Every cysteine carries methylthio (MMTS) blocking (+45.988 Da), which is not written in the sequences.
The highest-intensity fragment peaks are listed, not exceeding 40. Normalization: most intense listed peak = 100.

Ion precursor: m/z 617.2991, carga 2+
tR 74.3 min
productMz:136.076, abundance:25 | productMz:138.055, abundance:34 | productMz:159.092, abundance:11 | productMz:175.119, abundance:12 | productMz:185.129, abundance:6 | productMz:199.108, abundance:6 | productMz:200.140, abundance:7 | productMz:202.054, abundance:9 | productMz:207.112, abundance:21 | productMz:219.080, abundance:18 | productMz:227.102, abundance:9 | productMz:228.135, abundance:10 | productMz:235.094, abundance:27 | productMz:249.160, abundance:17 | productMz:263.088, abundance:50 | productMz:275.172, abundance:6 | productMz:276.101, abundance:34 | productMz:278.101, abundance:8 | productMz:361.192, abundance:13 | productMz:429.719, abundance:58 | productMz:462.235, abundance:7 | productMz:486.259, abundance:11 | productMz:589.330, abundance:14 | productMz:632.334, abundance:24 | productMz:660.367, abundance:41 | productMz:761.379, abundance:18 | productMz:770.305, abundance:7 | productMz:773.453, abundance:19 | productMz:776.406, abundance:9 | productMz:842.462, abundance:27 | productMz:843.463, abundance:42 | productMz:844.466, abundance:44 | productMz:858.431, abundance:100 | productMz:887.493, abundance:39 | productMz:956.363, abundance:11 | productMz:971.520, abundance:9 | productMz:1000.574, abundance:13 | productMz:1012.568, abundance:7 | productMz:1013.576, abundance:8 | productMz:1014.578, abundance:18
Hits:
1. CLLPEGASELR (0.90)
Precursor error: -4.6 ppm; Bonds covered: 5 of 10; Protein match: Aminopeptidase B (Rnpep, O09175); Protein's organism: Rattus norvegicus; Residues the ladder does not order: C1-L2, G6-L10
Peak identities: 175.119 -> y1+ | 235.094 -> a2+ | 263.088 -> b2+ | 429.719 -> y8++ | 486.259 -> y9++ | 632.334 -> y6+ | 761.379 -> y7+ | 858.431 -> y8+ | 971.520 -> y9+
Likely interfering peptide: AYLNIASEVVR, charge 2, m/z 617.84; its peaks: 462.235 -> b4+ | 589.330 -> y5+ | 660.367 -> y6+ | 773.453 -> y7+ | 887.493 -> y8+ | 1000.574 -> y9+

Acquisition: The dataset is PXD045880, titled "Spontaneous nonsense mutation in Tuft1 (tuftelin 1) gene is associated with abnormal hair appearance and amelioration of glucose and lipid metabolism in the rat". The sample under study is from Rattus norvegicus. Experimental condition: strain: BXH6 recombinant inbred; material: liver; genotype: Tuft1 nonsense mutant. enzyme=trypsin. Precursors were fragmented using HCD; instrument: Orbitrap Exploris 480.